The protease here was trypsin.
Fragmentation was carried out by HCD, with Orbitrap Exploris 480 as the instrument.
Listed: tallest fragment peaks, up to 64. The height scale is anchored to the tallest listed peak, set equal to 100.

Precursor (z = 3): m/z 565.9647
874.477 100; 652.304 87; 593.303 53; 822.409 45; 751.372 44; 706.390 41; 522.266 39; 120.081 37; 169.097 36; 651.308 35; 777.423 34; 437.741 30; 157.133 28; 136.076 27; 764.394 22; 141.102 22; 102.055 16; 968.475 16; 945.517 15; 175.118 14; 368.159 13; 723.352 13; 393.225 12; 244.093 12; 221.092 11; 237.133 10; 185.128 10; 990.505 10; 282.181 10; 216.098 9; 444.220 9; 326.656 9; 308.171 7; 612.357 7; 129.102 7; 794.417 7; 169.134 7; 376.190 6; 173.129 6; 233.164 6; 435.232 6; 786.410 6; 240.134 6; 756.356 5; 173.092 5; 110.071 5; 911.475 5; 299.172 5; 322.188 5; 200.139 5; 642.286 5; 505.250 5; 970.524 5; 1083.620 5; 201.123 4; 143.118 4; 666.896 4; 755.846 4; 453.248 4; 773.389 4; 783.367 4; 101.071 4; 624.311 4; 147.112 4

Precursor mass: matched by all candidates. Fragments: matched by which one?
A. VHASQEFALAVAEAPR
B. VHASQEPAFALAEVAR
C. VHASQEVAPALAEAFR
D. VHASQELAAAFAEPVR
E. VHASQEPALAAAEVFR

C, VHASQEVAPALAEAFR. Compare the matched b and y ions: 5 for A, 5 for B, 18 for C, 5 for D and 6 for E.

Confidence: 0.99
Peak identities:
175.118,y1
322.188,y2
393.225,y3
522.266,y4
593.303,y5
706.390,y6
777.423,y7
874.477,y8
437.741,y8++
945.517,y9
237.133,b2
308.171,b3
652.304,b6
326.656,b6++
751.372,b7
376.190,b7++
822.409,b8
990.505,b10
505.250,b5-H2O
624.311,a6
794.417,a8
141.102,int. AP-CO
157.133,int. AL-CO
169.097,int. AP
185.128,int. AL
216.098,int. SQ
240.134,int. APA
282.181,int. PAL
101.071,immonium Q
102.055,immonium E
110.071,immonium H
120.081,immonium F
Probable second peptide in the scan: NEAGQILALDVKPGDR/3 at m/z 565.97, with b2 244.093, y4 444.220, y7 786.410, y9 970.524, y10 1083.620